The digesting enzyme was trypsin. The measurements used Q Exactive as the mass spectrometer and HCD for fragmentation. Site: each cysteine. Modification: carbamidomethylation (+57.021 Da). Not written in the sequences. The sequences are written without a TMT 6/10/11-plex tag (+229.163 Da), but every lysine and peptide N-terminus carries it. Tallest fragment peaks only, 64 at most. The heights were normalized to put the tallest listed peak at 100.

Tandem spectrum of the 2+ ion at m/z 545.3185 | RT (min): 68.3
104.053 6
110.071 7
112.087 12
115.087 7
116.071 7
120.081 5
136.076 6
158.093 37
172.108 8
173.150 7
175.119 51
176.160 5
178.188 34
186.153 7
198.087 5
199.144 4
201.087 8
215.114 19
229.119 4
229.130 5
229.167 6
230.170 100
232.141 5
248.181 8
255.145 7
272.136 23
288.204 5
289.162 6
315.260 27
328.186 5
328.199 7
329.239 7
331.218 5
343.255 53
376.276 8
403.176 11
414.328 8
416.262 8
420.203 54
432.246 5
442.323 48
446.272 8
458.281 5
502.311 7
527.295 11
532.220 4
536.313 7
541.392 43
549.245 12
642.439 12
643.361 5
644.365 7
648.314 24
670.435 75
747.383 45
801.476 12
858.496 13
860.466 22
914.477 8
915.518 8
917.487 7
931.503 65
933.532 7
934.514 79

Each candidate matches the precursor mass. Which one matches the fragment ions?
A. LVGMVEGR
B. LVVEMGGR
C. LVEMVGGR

It is B, LVVEMGGR. Count the b and y ions that match: 8 for A, 14 for B and 10 for C.

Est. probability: 99%
Peaks accounted for: M immonium at 104.05, R-NH3 immonium at 112.09, y1-NH3 at 158.09, y1 at 175.12, int VV at 199.14, y2-NH3 at 215.11, int VE at 229.12, whole tag at 230.17, y2 at 232.14, y3-NH3 at 272.14, y3 at 289.16, a1 at 315.26, int VVE at 328.19, b1 at 343.26, y4-NH3 at 403.18, a2 at 414.33, y4 at 420.20, b2 at 442.32, y5-NH3 at 532.22, precursor-H2O²⁺ at 536.31, b3 at 541.39, y5 at 549.25, a4 at 642.44, y6 at 648.31, b4 at 670.44, y7 at 747.38, b5 at 801.48, b6 at 858.50, b7 at 915.52